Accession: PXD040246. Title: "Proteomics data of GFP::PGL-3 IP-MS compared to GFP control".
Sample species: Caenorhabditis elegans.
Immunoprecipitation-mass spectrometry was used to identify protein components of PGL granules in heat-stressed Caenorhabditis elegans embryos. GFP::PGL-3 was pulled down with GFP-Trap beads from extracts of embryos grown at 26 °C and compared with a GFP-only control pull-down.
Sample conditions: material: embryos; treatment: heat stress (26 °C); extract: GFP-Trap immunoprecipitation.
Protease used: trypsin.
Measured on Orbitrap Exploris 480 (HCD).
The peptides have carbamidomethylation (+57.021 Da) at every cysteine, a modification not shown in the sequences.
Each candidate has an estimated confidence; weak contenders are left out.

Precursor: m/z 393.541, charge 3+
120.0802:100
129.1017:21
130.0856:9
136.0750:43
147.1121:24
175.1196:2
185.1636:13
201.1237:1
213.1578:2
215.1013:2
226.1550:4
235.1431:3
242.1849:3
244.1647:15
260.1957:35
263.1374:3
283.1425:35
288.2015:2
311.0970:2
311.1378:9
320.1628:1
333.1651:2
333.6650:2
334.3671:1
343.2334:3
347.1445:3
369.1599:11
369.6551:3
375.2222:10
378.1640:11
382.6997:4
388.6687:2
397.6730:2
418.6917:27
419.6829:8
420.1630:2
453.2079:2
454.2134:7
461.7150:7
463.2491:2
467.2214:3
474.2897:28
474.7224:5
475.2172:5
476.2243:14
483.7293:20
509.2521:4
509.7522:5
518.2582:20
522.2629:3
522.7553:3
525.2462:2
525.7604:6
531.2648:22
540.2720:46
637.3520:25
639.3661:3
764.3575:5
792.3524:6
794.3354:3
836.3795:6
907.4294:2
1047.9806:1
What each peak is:
m/z 540.27: y10^2
m/z 147.11: y1
m/z 531.26: y10-H2O^2
m/z 129.10: y1-H2O
m/z 483.73: y9^2
m/z 244.16: y2
m/z 185.16: a2
m/z 130.09: y1-NH3
m/z 836.38: b8
m/z 474.72: y9-H2O^2
m/z 475.22: y9-NH3^2
m/z 226.16: y2-H2O
m/z 343.23: y3
m/z 213.16: b2
Candidate peptides: {"VLANALTDVPK with a calcium ion in place of two protons (+37.947 Da); the site is not settled": 0.90}